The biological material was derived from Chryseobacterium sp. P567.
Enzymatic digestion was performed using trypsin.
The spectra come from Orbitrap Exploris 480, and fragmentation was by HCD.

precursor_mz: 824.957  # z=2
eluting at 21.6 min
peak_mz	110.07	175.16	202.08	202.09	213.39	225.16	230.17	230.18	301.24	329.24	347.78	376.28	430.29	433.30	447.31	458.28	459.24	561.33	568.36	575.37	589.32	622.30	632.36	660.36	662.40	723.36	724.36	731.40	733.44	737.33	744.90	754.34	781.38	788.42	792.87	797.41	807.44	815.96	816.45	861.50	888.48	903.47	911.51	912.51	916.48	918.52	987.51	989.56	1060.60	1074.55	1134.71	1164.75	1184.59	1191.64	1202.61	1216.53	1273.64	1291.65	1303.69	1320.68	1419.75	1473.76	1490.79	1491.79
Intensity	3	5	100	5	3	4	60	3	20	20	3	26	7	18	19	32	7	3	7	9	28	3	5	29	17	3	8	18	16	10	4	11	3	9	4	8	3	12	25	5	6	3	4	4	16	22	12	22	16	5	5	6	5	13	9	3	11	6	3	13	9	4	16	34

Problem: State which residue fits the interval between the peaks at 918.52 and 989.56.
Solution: The spacing of 71.04 matches alanine (A), whose residue mass is 71.04.

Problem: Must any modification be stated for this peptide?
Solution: Yes. What should be reported: a TMT 6/10/11-plex tag on the N-terminus and a TMT 6/10/11-plex tag on K12.

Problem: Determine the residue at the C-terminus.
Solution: Residue: lysine (K).

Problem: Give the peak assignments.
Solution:
* 376.28 = y1
* 447.31 = y2
* 575.37 = y3
* 662.40 = y4
* 733.44 = y5
* 861.50 = y6
* 918.52 = y7
* 989.56 = y8
* 1060.60 = y9
* 1191.64 = y10
* 1320.68 = y11
* 329.24 = b1
* 458.28 = b2
* 589.32 = b3
* 660.36 = b4
* 731.40 = b5
* 788.42 = b6
* 916.48 = b7
* 987.51 = b8
* 1074.55 = b9
* 1202.61 = b10
* 1273.64 = b11
* 1184.59 = b10-H2O
* 301.24 = a1
* 430.29 = a2
* 561.33 = a3
* 632.36 = a4
* 888.48 = a7
* 815.96 = parent-H2O^2
* 816.45 = parent-NH3^2
* 230.17 = cleaved tag

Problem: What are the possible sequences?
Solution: (tmt)-VEMAAGQASQAK(tmt) - secure

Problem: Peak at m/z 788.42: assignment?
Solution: Peak m/z 788.42 -> b6: the first 6 residues (VEMAAG), charge 1+.

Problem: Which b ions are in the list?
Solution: b1, b2, b3, b4, b5, b6, b7, b8, b9, b10 and b11.

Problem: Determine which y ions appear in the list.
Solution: y1, y2, y3, y4, y5, y6, y7, y8, y9, y10 and y11.